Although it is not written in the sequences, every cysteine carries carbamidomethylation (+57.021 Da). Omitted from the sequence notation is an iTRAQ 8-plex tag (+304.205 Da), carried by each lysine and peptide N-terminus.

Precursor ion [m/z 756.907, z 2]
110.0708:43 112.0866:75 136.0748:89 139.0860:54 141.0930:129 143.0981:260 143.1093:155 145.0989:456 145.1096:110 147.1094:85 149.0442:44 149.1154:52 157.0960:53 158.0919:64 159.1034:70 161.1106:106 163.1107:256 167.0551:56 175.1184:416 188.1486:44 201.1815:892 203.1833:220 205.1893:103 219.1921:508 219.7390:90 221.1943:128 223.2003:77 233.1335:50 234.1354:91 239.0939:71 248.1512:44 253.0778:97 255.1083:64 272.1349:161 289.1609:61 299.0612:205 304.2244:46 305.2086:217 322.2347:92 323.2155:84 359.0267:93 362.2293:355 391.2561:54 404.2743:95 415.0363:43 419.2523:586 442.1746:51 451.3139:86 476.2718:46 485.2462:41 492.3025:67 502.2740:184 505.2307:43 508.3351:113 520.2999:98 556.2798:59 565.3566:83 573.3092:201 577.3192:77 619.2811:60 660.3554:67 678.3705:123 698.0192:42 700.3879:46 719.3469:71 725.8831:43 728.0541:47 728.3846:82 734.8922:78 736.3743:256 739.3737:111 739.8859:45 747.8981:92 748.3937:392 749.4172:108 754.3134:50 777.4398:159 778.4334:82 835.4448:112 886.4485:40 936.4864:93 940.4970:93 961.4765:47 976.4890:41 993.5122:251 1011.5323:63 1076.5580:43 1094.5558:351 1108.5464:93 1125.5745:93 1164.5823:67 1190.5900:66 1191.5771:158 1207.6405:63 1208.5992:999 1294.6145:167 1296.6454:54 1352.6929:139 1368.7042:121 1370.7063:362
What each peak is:
m/z 419.2523: b1
m/z 175.1184: y1
m/z 748.3937: precursor-NH3++
m/z 1094.5558: y11
m/z 736.3743: y7
m/z 993.5122: y10
m/z 573.3092: y6
m/z 502.2740: y5
m/z 272.1349: y2-NH3
m/z 777.4398: b5
m/z 678.3705: b4
m/z 835.4448: y8
m/z 520.2999: b2
m/z 1108.5464: b9-NH3
m/z 1125.5745: b9
m/z 936.4864: y9
m/z 940.4970: b6
m/z 747.8981: precursor-H2O++
m/z 136.0748: immonium Y
m/z 577.3192: b3
m/z 112.0866: immonium R-NH3
m/z 719.3469: y7-NH3
m/z 492.3025: a2
m/z 660.3554: b4-H2O
m/z 158.0919: y1-NH3
m/z 1011.5323: b7
m/z 1207.6405: b10-NH3
m/z 289.1609: y2
m/z 556.2798: y6-NH3
m/z 391.2561: a1
m/z 1076.5580: y11-H2O
m/z 485.2462: y5-NH3
m/z 976.4890: y10-NH3
Sequence: NTGTVYAGGVNR
Probability correct: 0.99
Modifications: only the fixed ones
Elemental formula: C57[13C]7H105N20[15N]O21
Backbone bonds with an ion: 10 of 11
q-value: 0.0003
Precursor neutral mass: 1511.799 Da

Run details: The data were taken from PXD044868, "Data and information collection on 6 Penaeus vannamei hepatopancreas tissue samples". Sample species: Penaeus vannamei. Protease: trypsin. The spectra were recorded on Q Exactive HF.